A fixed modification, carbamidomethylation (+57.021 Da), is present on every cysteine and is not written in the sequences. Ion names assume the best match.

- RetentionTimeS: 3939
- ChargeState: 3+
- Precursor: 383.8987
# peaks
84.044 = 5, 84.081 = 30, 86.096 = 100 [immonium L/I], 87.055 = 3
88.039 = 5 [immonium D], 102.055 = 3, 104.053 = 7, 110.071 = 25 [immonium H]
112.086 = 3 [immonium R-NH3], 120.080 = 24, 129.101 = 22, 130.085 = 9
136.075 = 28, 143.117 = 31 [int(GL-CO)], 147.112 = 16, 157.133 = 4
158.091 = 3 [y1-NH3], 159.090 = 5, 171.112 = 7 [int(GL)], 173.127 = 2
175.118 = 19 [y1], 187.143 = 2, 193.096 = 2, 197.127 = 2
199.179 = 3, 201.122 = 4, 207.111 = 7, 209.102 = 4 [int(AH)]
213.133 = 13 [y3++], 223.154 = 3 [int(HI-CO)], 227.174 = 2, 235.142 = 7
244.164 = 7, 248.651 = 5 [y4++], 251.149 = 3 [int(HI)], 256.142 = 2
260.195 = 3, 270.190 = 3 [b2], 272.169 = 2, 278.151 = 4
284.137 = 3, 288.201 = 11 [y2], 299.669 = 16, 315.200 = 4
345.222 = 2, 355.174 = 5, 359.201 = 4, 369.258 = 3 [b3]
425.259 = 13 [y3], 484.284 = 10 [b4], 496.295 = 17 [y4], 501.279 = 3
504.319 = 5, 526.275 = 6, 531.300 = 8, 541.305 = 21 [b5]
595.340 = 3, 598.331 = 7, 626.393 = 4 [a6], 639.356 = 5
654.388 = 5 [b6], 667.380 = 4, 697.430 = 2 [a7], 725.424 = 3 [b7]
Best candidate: RLVDGLAHIR
P(correct): 99%
Close rivals: none close
Molecular formula: C50H88N18O13
Calculated monoisotopic mass: 1148.6778 Da
Precursor mass error: -3.1 ppm
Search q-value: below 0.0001
Protein match: MYB binding protein (P160) 1a (MYBBP1A, A0A671TT56)
Precursor neutral mass: 1148.674 Da
Stretches of unproven order: R1-L2

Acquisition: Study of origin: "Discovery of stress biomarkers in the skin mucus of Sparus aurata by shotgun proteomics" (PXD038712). The sample was sourced from Sparus aurata. Sample details: material: skin mucus; treatment: hypoxia. Proteins were cut into peptides with trypsin. These spectra were measured on Q Exactive.